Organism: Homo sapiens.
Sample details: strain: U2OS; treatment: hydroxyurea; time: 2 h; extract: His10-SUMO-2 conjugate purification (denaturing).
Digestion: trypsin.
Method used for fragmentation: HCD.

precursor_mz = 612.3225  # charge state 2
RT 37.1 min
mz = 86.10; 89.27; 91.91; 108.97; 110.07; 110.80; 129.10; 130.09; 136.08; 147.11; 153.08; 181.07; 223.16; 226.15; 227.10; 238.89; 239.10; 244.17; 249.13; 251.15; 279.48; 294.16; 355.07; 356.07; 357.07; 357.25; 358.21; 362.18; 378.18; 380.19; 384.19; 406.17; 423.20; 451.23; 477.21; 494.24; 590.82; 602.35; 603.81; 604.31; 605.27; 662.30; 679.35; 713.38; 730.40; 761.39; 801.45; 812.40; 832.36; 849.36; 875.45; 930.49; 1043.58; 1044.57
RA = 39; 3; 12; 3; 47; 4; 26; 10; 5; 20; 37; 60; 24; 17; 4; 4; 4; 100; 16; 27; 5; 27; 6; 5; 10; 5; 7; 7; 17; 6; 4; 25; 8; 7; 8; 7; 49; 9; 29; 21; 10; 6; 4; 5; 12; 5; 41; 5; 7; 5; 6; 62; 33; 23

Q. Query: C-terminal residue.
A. That is lysine (K).

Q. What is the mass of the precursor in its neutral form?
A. Mass (neutral) 1222.630 Da, computed as (m/z − 1.00728) × 2.

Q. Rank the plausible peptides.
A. (+43.01)-HLEAQGTSLPK (confident, 99%)

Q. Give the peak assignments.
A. [(86.10, "Imm-L/I"), (110.07, "Imm-H"), (129.10, "y1-18"), (130.09, "y1-17"), (147.11, "y1"), (153.08, "a1"), (181.07, "b1"), (226.15, "y2-18"), (244.17, "y2"), (294.16, "b2"), (357.25, "y3"), (423.20, "b3"), (494.24, "b4"), (602.35, "y6"), (603.81, "p-17^2"), (605.27, "b5-17"), (713.38, "y7-17"), (801.45, "y8"), (930.49, "y9"), (1043.58, "y10")]

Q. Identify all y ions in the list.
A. y1, y2, y3, y6, y8, y9 and y10.

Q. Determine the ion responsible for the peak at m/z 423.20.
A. The peak at m/z 423.20 is the ion b3, which here means the first 3 residues (HLE), charge 1+.